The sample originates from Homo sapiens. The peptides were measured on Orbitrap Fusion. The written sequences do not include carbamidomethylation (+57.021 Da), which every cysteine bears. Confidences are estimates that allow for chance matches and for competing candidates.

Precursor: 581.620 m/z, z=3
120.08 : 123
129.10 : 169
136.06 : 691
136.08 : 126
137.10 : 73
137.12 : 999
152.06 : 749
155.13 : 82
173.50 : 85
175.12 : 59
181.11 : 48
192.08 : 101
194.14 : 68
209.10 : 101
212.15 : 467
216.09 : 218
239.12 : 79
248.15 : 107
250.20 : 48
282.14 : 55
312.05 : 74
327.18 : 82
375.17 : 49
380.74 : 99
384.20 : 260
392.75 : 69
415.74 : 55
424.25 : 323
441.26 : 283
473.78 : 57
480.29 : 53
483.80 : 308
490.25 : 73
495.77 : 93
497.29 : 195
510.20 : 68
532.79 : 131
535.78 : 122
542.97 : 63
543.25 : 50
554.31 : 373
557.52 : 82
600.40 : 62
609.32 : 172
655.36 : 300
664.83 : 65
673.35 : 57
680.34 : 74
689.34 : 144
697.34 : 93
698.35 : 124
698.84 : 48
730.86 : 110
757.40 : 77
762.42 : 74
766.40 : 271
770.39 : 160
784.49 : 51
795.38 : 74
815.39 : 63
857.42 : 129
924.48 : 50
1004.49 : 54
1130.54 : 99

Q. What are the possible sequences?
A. IK(+8.01)EK(+8.01)GS(+79.97)FSDTGLGDGK(+8.01)
Confidence in the match: 95%

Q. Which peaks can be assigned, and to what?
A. 120.08 (imm. F) | 137.12 (y1-H2O) | 155.13 (y1) | 194.14 (y2-H2O) | 212.15 (y2) | 250.20 (b2) | 327.18 (y3) | 384.20 (y4) | 495.77 (b9-H3PO4^2) | 497.29 (y5) | 554.31 (y6) | 655.36 (y7) | 680.34 (b12^2) | 698.35 (y14-H3PO4^2) | 698.84 (y14-H3PO4^2 M+1) | 766.40 (y15-H3PO4^2) | 770.39 (y8) | 815.39 (y15^2) | 857.42 (y9) | 1004.49 (y10) | 1130.54 (y12-H3PO4)